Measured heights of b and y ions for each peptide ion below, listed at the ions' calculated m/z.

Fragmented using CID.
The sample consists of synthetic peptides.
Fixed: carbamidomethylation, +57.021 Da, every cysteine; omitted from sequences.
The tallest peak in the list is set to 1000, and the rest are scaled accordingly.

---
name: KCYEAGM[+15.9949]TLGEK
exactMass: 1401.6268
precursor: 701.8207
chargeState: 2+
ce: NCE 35
msms:
  1274.539: 1000  # y11
  1114.509: 748  # y10
  637.773: 581  # y11²⁺
  822.403: 577  # y8
  951.445: 442  # y9
  751.365: 405  # y7
  1256.529: 240  # b11
  652.276: 197  # b5
  1070.464: 182  # b9
  333.177: 171  # y3
  628.768: 159  # b11²⁺
  289.133: 132  # b2
  547.309: 129  # y5
  581.239: 129  # b4
  446.261: 88  # y4
  564.247: 74  # b10²⁺
  452.196: 59  # b3
  957.380: 51  # b8
  1127.486: 43  # b10
  856.333: 33  # b7
  276.155: 26  # y2
  709.297: 19  # b6
  557.758: 11  # y10²⁺
  479.194: 10  # b8²⁺
  355.152: 2  # b6²⁺
  376.186: 2  # y7²⁺

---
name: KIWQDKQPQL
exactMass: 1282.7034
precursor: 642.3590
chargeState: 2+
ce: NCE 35
msms:
  357.213: 1000  # y3
  927.505: 971  # b7
  576.812: 810  # b9²⁺
  1042.532: 501  # y8
  799.446: 368  # b6
  671.351: 341  # b5
  613.367: 281  # y5
  728.394: 262  # y6
  521.769: 200  # y8²⁺
  242.186: 172  # b2
  1155.616: 161  # y9
  856.452: 134  # y7
  512.782: 123  # b8²⁺
  428.266: 109  # b3
  485.272: 84  # y4
  1024.557: 78  # b8
  556.324: 76  # b4
  260.160: 69  # y2
  578.311: 50  # y9²⁺
  400.227: 21  # b6²⁺
  464.256: 20  # b7²⁺
  336.179: 8  # b5²⁺
  1152.616: 3  # b9

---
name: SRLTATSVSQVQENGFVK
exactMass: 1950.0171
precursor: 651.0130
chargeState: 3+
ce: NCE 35
msms:
  902.963: 1000  # b17²⁺
  903.489: 1000  # b9
  821.415: 727  # y7
  629.841: 694  # b12²⁺
  630.357: 694  # b6
  565.812: 671  # b11²⁺
  694.362: 417  # b13²⁺
  693.357: 324  # y6
  816.457: 316  # b8
  853.429: 293  # b16²⁺
  516.278: 285  # b10²⁺
  920.484: 276  # y8
  568.291: 257  # y10²⁺
  564.314: 236  # y5
  460.745: 195  # y8²⁺
  617.825: 159  # y11²⁺
  751.384: 155  # b14²⁺
  452.248: 149  # b9²⁺
  1031.548: 148  # b10
  797.907: 137  # y15²⁺
  450.271: 127  # y4
  854.449: 124  # y16²⁺
  779.895: 118  # b15²⁺
  408.732: 113  # b8²⁺
  411.211: 111  # y7²⁺
  717.389: 102  # b7
  711.865: 101  # y13²⁺
  393.250: 87  # y3
  529.309: 81  # b5
  1130.616: 80  # b11
  1135.574: 64  # y10
  1048.542: 61  # y9
  524.775: 61  # y9²⁺
  246.181: 56  # y2
  747.383: 51  # y14²⁺
  458.272: 44  # b4
  661.341: 43  # y12²⁺
  932.500: 37  # y17²⁺
  357.224: 31  # b3
  359.198: 31  # b7²⁺
  347.182: 19  # y6²⁺
  244.140: 18  # b2
  265.158: 6  # b5²⁺
  197.128: 6  # y3²⁺
  1258.675: 5  # b12
  315.682: 2  # b6²⁺

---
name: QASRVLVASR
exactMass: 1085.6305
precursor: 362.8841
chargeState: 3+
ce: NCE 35
msms:
  432.257: 1000  # y4
  333.188: 478  # y3
  443.236: 368  # b4
  444.275: 247  # y8²⁺
  216.632: 159  # y4²⁺
  328.198: 113  # b6²⁺
  262.151: 96  # y2
  479.793: 66  # y9²⁺
  271.656: 43  # b5²⁺
  175.119: 36  # y1
  545.341: 31  # y5
  377.732: 30  # b7²⁺
  273.174: 30  # y5²⁺
  200.103: 28  # b2
  400.759: 25  # y7²⁺
  413.251: 21  # b8²⁺
  167.098: 19  # y3²⁺
  456.767: 17  # b9²⁺
  542.305: 14  # b5
  655.389: 10  # b6
  322.708: 8  # y6²⁺
  222.122: 4  # b4²⁺
  644.409: 3  # y6
  825.494: 1  # b8

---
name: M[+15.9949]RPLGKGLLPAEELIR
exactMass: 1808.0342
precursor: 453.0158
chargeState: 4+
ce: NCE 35
msms:
  491.797: 1000  # b9²⁺
  575.842: 859  # b11²⁺
  360.551: 579  # b10³⁺
  640.363: 452  # b12²⁺
  427.245: 443  # b12³⁺
  530.330: 438  # y4
  435.255: 422  # b8²⁺
  704.884: 365  # b13²⁺
  704.930: 365  # y13²⁺
  384.230: 319  # b11³⁺
  401.197: 306  # b3
  401.287: 306  # y3
  288.203: 281  # y2
  659.372: 242  # y5
  507.953: 205  # b14³⁺
  470.259: 178  # b13³⁺
  470.289: 178  # y13³⁺
  470.777: 178  # y8²⁺
  175.119: 159  # y1
  330.190: 137  # y5²⁺
  545.648: 74  # b15³⁺
  414.235: 70  # y7²⁺
  761.427: 42  # b14²⁺
  432.594: 42  # y12³⁺
  571.302: 40  # b5
  540.323: 39  # b10²⁺
  730.409: 36  # y6
  265.668: 33  # y4²⁺
  201.102: 29  # b3²⁺
  201.147: 29  # y3²⁺
  527.319: 27  # y9²⁺
  514.281: 25  # b4
  502.640: 23  # y14³⁺
  328.200: 20  # b9³⁺
  554.674: 17  # y15³⁺
  555.830: 15  # y10²⁺
  304.144: 14  # b2
  350.202: 12  # b6²⁺
  413.587: 10  # y11³⁺
  286.155: 10  # b5²⁺
  290.506: 10  # b8³⁺
  827.462: 7  # y7
  699.397: 5  # b6
  233.804: 4  # b6³⁺
  648.388: 4  # y12²⁺
  756.419: 2  # b7
  869.503: 1  # b8
  753.456: 1  # y14²⁺
  831.507: 1  # y15²⁺
  1053.630: 1  # y9

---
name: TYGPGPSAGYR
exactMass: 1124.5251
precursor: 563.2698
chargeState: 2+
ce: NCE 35
msms:
  431.214: 1000  # y9²⁺
  861.421: 423  # y9
  402.704: 217  # y8²⁺
  804.400: 180  # y8
  265.118: 85  # b2
  650.326: 84  # y6
  322.140: 70  # b3
  512.746: 38  # y10²⁺
  707.347: 34  # y7
  395.204: 30  # y3
  476.214: 22  # b5
  354.177: 19  # y7²⁺
  325.666: 17  # y6²⁺
  466.241: 13  # y4
  731.336: 10  # b8
  338.182: 8  # y2
  951.421: 7  # b10
  419.193: 5  # b4
  788.357: 4  # b9
  175.119: 3  # y1
  660.299: 2  # b7
  1024.485: 2  # y10
  573.267: 1  # b6
  277.140: 1  # y5²⁺

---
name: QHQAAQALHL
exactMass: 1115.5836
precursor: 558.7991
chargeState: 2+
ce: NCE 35
msms:
  493.252: 1000  # b9²⁺
  851.473: 725  # y8
  269.161: 504  # y2
  723.415: 475  # y7
  453.282: 443  # y4
  652.378: 409  # y6
  581.341: 266  # y5
  536.258: 212  # b5
  266.125: 208  # b2
  848.437: 195  # b8
  382.245: 167  # y3
  494.770: 165  # y9²⁺
  394.183: 137  # b3
  465.220: 94  # b4
  426.240: 84  # y8²⁺
  988.532: 83  # y9
  664.316: 80  # b6
  368.180: 31  # b7²⁺
  985.496: 21  # b9
  362.211: 15  # y7²⁺